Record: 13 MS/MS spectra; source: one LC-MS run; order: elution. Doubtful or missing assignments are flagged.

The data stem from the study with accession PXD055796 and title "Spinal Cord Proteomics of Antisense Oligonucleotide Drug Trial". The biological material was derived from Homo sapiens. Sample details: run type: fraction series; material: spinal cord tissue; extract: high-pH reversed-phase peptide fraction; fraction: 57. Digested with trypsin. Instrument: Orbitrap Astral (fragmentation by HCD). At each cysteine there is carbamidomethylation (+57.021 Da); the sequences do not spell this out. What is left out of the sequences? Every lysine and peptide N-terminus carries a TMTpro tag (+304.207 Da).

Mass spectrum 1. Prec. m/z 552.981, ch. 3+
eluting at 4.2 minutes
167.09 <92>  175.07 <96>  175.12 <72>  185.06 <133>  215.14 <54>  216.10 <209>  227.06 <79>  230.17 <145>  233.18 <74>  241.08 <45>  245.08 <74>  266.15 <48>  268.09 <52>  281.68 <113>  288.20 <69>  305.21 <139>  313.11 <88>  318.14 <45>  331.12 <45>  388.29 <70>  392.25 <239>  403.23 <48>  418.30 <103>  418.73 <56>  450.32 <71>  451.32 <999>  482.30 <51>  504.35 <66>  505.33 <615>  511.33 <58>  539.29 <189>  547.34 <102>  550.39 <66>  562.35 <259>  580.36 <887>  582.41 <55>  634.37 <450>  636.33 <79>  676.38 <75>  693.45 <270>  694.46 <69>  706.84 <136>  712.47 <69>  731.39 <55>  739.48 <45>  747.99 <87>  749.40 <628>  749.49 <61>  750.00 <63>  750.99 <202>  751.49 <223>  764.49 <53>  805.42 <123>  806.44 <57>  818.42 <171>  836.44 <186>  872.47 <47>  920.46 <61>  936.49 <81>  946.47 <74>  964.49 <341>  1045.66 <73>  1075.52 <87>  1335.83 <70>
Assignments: 451.32 = y1, 580.36 = y2, 749.40 = b4, 505.33 = b2, 634.37 = b3, 964.49 = b6, 693.45 = y3, 562.35 = y2-H2O, 392.25 = b1, 216.10 = int. SQ, 836.44 = b5, 818.42 = b5-H2O, 305.21 = cleaved tag, 281.68 = y2-H2O^2, 313.11 = int. DSQ-H2O, 936.49 = a6, 227.06 = int. ED-H2O, 946.47 = b6-H2O, 245.08 = int. ED, 731.39 = b4-H2O, 331.12 = int. DSQ
Leading candidate: SLEDSQIEK (prob. 0.99)
Chemical formula: C59[13C]14H123N13[15N]4O25
Bond coverage: 8 of 8
Measured neutral mass: 1655.921 Da

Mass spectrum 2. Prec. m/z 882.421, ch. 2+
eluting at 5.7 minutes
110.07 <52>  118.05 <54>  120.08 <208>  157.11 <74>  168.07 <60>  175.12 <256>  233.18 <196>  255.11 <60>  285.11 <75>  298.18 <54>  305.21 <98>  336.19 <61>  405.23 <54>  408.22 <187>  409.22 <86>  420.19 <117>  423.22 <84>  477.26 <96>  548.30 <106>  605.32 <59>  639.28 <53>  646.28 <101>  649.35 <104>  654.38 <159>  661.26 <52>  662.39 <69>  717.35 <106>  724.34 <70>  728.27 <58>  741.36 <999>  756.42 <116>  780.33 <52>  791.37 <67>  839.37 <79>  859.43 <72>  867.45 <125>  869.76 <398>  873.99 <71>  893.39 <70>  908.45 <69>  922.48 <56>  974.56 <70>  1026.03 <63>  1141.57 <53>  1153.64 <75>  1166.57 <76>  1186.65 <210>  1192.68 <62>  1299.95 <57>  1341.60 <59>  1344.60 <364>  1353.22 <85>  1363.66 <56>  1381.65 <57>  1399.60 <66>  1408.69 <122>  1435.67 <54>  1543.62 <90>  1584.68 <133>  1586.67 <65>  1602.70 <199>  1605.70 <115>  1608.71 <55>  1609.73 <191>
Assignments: 741.36 = y6, 1344.60 = y12, 175.12 = y1, 120.08 = immonium F, 420.19 = y7-NH3^2, 548.30 = b3, 649.35 = b4, 305.21 = cleaved tag, 477.26 = b2, 839.37 = y7-NH3, 157.11 = y1-H2O, 724.34 = y6-NH3, 908.45 = b6, 791.37 = b5-H2O, 1341.60 = b10, 405.23 = y3-H2O
Leading candidate: N(deam)GATCVDGFNTFR (prob. 0.99)
Chemical formula: C69[13C]7H115N19[15N]2O25S
Bond coverage: 8 of 12
Measured neutral mass: 1762.827 Da

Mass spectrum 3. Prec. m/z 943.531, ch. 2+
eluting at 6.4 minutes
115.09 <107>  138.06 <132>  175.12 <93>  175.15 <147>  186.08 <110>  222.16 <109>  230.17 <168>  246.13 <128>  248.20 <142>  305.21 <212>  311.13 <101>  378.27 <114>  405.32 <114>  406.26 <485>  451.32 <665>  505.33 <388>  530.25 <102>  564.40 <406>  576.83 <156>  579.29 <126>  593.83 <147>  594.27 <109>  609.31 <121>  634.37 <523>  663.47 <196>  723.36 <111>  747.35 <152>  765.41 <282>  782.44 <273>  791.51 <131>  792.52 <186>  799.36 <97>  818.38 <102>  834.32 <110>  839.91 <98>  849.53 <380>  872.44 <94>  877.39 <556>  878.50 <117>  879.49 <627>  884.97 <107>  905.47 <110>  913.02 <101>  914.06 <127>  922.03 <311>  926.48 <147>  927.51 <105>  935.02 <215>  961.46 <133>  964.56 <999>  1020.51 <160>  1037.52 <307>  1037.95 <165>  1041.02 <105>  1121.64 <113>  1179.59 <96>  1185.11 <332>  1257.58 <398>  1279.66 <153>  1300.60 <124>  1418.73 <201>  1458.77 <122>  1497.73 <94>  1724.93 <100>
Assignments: 964.56 = y6, 451.32 = y1, 634.37 = b3, 406.26 = b1, 564.40 = y2, 505.33 = b2, 849.53 = y5, 1037.52 = b6, 765.41 = b4, 935.02 = p-NH3^2, 305.21 = cleaved tag, 1418.73 = b10-NH3, 663.47 = y3, 792.52 = y4, 1020.51 = b6-NH3, 378.27 = a1, 1121.64 = y7, 905.47 = b5-NH3
Leading candidate: TVEMR(cit)DGEVIK (prob. 0.90)
Chemical formula: C69[13C]14H142N16[15N]4O26S
Bond coverage: 10 of 10
Measured neutral mass: 1885.047 Da

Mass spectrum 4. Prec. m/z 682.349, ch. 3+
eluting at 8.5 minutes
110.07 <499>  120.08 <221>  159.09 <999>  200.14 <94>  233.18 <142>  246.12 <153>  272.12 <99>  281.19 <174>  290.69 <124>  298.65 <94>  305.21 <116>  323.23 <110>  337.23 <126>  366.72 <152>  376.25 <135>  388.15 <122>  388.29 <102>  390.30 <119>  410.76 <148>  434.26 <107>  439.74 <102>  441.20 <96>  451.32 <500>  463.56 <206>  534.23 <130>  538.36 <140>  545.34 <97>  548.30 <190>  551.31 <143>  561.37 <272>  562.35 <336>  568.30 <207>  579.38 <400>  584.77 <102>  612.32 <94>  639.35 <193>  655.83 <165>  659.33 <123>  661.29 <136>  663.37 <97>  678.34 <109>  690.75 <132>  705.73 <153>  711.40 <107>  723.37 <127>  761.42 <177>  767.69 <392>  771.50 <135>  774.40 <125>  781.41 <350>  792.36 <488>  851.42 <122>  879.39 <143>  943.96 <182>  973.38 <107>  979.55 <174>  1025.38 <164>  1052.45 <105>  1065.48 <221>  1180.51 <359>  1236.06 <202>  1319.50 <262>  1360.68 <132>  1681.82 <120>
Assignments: 159.09 = immonium W, 451.32 = y1, 792.36 = b4, 579.38 = y2, 1180.51 = b7, 562.35 = y2-NH3, 561.37 = y2-H2O, 1065.48 = b6, 548.30 = b2, 979.55 = y5, 879.39 = b5, 659.33 = b3-H2O, 305.21 = cleaved tag, 434.26 = b1
Leading candidate: ENEDSWDWVQK as its M+1 isotope (prob. 0.99)
Chemical formula: C79[13C]14H136N18[15N]4O29
Bond coverage: 8 of 10
Measured neutral mass: 2044.025 Da (M+1 peak)

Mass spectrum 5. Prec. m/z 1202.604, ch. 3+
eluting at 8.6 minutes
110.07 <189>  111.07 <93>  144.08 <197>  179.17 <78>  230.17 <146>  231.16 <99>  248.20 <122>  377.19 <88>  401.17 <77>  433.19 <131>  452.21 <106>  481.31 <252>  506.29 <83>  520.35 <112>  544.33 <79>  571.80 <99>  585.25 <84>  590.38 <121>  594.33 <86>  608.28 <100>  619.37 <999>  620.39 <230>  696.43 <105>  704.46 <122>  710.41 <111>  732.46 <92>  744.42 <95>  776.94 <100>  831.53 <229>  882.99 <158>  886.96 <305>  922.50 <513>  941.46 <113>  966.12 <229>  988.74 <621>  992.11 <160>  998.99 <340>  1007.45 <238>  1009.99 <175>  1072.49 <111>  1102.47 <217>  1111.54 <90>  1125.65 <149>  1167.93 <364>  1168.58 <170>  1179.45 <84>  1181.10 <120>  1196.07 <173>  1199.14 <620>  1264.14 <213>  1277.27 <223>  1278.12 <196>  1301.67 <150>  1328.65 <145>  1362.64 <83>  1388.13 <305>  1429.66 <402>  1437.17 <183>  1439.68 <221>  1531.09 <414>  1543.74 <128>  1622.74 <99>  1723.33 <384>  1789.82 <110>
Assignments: 619.37 = b4, 922.50 = y5, 886.96 = y9^2, 1388.13 = y19^2, 831.53 = b6, 1439.68 = b22-H2O^2, 1278.12 = b19^2, 1009.99 = y11^2, 1196.07 = y15^2, 704.46 = a5, 710.41 = y3, 732.46 = b5, 594.33 = y2-NH3, 585.25 = int. PDDSAV, 506.29 = b3
Leading candidate: GSGIIVGPDDSAVDMDECKEPDVCK (prob. 0.90)
Chemical formula: C133[13C]21H252N32[15N]6O53S3
Bond coverage: 10 of 24
Measured neutral mass: 3604.790 Da

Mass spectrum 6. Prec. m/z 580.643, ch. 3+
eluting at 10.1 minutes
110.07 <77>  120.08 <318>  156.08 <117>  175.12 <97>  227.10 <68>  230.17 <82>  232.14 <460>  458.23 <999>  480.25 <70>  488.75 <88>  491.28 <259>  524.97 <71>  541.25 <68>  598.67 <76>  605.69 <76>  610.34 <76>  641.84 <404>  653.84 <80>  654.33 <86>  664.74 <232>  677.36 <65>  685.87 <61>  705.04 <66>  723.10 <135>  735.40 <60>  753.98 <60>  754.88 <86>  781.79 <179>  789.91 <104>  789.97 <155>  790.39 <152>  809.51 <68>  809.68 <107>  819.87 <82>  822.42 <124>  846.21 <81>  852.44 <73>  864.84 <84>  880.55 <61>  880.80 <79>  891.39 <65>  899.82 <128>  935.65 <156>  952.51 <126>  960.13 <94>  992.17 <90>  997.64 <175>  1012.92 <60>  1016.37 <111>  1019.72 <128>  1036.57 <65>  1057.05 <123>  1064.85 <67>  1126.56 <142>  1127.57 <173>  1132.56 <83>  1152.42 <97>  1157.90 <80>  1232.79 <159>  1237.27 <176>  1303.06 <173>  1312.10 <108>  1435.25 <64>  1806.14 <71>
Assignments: 458.23 = y4, 232.14 = y2, 175.12 = y1, 654.33 = y12^2 13C, 653.84 = y12^2
Leading candidate: ELLALDSVDPEGR with a sodium ion in place of a proton (+21.982 Da); the site is not settled (prob. 0.25) or other (prob. 0.75)
Measured neutral mass: 1738.907 Da

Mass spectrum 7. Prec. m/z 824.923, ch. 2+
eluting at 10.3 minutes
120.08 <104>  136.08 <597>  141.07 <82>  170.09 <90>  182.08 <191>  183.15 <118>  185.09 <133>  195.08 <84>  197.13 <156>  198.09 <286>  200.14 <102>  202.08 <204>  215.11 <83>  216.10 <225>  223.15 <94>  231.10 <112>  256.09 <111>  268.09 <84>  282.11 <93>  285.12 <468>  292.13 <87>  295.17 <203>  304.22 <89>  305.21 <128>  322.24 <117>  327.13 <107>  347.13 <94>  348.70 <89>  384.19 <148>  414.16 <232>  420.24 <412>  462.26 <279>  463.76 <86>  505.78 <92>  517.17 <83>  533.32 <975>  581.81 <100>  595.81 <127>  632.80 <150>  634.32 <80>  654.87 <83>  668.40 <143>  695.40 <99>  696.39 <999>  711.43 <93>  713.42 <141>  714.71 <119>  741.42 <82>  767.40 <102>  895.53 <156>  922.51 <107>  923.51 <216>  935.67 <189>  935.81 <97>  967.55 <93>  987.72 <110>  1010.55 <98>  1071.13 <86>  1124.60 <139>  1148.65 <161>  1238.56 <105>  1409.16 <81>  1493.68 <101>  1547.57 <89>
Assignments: 696.39 = b3, 533.32 = b2, 136.08 = immonium Y, 420.24 = b1, 923.51 = b5, 295.17 = y2, 182.08 = y1, 668.40 = a3, 1124.60 = b7, 305.21 = cleaved tag, 1010.55 = b6
Leading candidate: DLYQVSNTELY (prob. 0.99)
Chemical formula: C68[13C]7H114N14[15N]2O25
Bond coverage: 8 of 10
Measured neutral mass: 1647.831 Da

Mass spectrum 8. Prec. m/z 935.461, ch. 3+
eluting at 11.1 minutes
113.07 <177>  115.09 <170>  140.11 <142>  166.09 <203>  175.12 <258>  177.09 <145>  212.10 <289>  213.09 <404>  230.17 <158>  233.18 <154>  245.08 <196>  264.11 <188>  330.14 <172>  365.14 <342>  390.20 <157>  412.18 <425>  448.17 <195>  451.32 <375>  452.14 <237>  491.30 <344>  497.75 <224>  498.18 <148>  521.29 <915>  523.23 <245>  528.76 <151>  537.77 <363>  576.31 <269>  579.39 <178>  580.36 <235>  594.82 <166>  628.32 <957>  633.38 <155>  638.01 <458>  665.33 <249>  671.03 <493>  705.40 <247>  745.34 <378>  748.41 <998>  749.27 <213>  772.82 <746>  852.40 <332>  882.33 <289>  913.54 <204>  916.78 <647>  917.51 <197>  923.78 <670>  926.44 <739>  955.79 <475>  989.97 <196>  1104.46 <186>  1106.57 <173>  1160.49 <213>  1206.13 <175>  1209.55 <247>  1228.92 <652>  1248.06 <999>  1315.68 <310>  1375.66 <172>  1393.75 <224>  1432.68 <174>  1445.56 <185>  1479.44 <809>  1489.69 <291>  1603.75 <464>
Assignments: 748.41 = b4, 521.29 = b2, 745.34 = y14^2, 1315.68 = b9, 1489.69 = y14, 175.12 = y1, 1432.68 = y13, 1375.66 = y12
Leading candidate: TDLNPDNLQGGDDLDPNYVLS(-h2o)SR (prob. 0.10) or TDLNPDNLQGGDDLDPNYVLSS(-h2o)R (prob. 0.10) or TDLNPDNLQGGD(-h2o)DLDPNYVLSSR (prob. 0.05) or TDLNPDNLQGGDD(-h2o)LDPNYVLSSR (prob. 0.05) or other (prob. 0.70)
The site of the modification is ambiguous.
Measured neutral mass: 2803.361 Da

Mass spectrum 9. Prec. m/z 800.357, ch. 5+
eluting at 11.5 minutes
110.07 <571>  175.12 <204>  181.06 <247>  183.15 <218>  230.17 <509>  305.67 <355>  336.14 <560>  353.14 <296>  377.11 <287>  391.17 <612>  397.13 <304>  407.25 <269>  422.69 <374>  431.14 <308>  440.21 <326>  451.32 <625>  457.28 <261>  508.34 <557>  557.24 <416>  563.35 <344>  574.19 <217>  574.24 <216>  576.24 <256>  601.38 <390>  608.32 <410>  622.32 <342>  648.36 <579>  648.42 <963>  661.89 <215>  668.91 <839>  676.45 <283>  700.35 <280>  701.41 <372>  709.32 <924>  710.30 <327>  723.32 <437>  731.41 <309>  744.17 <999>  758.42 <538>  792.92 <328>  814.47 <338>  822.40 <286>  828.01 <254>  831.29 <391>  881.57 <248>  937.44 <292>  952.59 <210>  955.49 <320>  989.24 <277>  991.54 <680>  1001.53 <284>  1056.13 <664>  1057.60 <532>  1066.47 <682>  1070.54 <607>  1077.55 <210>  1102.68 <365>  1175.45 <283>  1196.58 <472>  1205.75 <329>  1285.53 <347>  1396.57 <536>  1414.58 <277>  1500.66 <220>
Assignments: 709.32 = b3, 1066.47 = b6, 451.32 = y1, 758.42 = y3, 1396.57 = b9-H2O, 822.40 = b4, 1414.58 = b9
Leading candidate: CEDIDECSTIPGICEGGECTNTVSSYFCK as its M+1 isotope (prob. 0.90)
Chemical formula: C152[13C]14H260N38[15N]4O61S5
Bond coverage: 6 of 28
Measured neutral mass: 3996.749 Da (M+1 peak)

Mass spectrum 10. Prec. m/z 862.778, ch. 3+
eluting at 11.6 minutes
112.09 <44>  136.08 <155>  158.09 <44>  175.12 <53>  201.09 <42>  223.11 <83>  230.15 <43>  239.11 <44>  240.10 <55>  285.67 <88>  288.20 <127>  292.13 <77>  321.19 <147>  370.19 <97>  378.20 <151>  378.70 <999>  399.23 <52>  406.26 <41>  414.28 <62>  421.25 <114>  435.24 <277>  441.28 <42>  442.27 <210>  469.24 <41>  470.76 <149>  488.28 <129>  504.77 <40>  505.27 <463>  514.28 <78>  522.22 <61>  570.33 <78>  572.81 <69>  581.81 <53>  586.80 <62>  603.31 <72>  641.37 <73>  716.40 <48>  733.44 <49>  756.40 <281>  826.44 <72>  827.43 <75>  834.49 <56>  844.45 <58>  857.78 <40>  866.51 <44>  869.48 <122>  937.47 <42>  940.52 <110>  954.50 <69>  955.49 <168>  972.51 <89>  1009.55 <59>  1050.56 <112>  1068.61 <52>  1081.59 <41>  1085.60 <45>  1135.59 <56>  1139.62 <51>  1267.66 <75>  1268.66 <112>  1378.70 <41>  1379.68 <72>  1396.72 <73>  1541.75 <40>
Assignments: none
Leading candidate: unassigned
Measured neutral mass: 2585.312 Da

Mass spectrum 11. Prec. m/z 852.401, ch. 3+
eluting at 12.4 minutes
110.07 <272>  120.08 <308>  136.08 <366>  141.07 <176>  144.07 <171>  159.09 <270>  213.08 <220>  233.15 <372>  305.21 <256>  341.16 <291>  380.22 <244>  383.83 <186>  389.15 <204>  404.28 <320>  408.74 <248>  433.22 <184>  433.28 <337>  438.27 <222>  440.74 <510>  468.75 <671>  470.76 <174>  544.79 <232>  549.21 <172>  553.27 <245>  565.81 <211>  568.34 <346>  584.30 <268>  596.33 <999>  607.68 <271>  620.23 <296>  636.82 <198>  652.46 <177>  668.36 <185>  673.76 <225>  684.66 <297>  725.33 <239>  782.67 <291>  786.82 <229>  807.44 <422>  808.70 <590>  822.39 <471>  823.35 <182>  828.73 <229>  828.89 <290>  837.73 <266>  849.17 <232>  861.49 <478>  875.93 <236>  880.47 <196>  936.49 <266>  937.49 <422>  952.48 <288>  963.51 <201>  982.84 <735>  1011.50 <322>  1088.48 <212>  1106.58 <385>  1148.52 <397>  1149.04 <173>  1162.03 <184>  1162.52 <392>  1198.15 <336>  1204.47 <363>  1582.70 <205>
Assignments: 596.33 = b2, 1162.52 = b17^2 13C, 1106.58 = b7, 233.15 = y2, 136.08 = immonium Y, 1204.47 = y10-NH3, 568.34 = a2, 433.28 = b1, 120.08 = immonium F, 341.16 = int. PWG, 110.07 = immonium H, 159.09 = immonium W, 936.49 = b5, 305.21 = cleaved tag, 380.22 = y3, 1088.48 = b16^2, 1162.03 = b17^2
Leading candidate: QYPWGVAEVENGEHCDFTI (prob. 0.60) or other (prob. 0.40)
Measured neutral mass: 2554.181 Da

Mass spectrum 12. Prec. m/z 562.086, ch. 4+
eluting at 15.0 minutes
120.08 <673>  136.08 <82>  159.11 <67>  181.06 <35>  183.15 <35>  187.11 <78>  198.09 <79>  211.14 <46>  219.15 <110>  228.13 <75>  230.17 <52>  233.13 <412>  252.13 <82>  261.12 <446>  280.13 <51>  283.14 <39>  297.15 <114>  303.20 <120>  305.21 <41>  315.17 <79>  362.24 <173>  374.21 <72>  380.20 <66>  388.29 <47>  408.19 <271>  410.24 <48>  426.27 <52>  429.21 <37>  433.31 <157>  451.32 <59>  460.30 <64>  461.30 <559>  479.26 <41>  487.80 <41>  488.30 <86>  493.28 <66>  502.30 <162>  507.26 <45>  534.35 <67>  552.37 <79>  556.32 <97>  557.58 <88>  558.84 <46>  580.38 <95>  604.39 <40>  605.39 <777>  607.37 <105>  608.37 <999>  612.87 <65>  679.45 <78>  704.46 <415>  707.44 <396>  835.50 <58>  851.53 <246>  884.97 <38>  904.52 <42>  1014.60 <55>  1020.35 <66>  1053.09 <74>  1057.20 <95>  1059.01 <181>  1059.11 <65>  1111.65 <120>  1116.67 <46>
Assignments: 608.37 = b3, 605.39 = y3, 120.08 = immonium F, 461.30 = b2, 261.12 = int. PY, 704.46 = y4, 233.13 = int. PY-CO, 707.44 = b4, 408.19 = int. PYF, 851.53 = y5, 362.24 = b1, 433.31 = a2, 1111.65 = y7, 303.20 = y3^2, 297.15 = int. VQS-H2O, 556.32 = y7^2, 580.38 = a3, 557.58 = p-H2O^4, 136.08 = immonium Y, 315.17 = int. VQS, 187.11 = int. SV, 228.13 = int. VQ, 374.21 = int. LPY, 159.11 = int. SV-CO, 534.35 = y2, 612.87 = y8^2, 451.32 = y1, 835.50 = b5, 1014.60 = y6, 426.27 = y5^2, 1116.67 = b8-H2O, 211.14 = int. LP, 507.26 = int. PYFV, 904.52 = b6-H2O, 305.21 = cleaved tag, 183.15 = int. LP-CO
Leading candidate: GVFVQSVLPYFVAT(-h2o)K (prob. 0.80) or other (prob. 0.20)
Measured neutral mass: 2244.315 Da

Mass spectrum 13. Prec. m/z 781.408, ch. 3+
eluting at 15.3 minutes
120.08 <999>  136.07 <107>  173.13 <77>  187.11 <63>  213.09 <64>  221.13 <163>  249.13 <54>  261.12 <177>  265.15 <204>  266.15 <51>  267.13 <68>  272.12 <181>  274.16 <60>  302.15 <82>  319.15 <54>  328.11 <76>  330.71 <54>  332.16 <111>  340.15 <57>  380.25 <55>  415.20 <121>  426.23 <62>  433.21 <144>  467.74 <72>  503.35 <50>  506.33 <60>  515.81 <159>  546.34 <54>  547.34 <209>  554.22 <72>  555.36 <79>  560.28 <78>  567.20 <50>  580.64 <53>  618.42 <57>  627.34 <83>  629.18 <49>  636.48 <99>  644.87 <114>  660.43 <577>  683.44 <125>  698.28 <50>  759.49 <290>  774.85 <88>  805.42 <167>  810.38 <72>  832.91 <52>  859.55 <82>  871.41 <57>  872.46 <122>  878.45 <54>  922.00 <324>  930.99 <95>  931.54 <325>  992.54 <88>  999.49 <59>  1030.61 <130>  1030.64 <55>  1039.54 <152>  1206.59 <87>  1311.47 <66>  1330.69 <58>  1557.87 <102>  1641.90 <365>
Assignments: 120.08 = immonium F, 660.43 = b3, 931.54 = b6, 759.49 = b4, 547.34 = b2, 265.15 = y2, 272.12 = int. VGD, 433.21 = int. PYAT, 1030.61 = b7, 332.16 = int. PYA, 136.07 = immonium Y, 328.11 = int. DDP
Leading candidate: EILVGDVGQTVDDPYATFV (prob. 0.90)
Chemical formula: C100[13C]7H165N21[15N]2O35
Bond coverage: 6 of 18
Measured neutral mass: 2341.202 Da